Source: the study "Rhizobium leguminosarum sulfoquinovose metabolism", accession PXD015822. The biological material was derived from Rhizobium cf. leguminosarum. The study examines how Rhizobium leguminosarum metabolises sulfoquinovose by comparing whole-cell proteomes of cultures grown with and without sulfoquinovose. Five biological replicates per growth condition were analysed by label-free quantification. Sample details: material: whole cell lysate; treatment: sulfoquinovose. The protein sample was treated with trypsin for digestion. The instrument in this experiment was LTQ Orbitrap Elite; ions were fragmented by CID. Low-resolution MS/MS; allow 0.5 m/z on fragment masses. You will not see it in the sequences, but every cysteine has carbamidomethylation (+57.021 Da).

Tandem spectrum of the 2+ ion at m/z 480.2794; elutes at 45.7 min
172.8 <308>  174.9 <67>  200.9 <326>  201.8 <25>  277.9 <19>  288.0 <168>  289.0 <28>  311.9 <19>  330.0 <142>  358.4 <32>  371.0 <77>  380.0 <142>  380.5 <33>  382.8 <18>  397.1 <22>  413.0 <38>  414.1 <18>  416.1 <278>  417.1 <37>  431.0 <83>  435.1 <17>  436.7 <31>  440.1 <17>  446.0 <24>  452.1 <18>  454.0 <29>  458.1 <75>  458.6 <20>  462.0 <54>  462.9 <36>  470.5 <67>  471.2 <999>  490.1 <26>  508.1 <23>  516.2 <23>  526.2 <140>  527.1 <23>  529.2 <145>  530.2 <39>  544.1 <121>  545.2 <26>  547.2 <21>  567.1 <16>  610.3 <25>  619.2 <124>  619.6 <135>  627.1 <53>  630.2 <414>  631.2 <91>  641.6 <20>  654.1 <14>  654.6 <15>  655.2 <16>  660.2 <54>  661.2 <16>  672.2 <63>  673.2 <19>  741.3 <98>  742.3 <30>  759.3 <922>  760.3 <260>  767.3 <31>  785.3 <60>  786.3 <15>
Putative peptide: SLETLQLR
ID confidence: 99%
Calculated mass: 958.5447 Da | Error: -0.5 ppm | Bond coverage: 7 of 7 | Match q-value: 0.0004 | Precursor neutral mass: 958.544 Da | Order not fixed by the main ion series: none
Peaks accounted for: 471.2: prec-H2O^2, 759.3: y6, 630.2: y5, 200.9: b2, 172.8: a2, 416.1: y3, 760.3: y6 13C, 288.0: y2, 529.2: y4, 380.0: y6^2, 330.0: b3, 526.2: b5-H2O, 544.1: b5, 741.3: y6-H2O, 631.2: y5 13C, 431.0: b4, 174.9: y1, 672.2: b6, 785.3: b7, 530.2: y4 13C, 413.0: b4-H2O, 417.1: y3 13C, 767.3: b7-H2O, 436.7: y7^2, 545.2: b5 13C, 527.1: b5-H2O 13C, 516.2: a5, 673.2: b6 13C, 786.3: b7 13C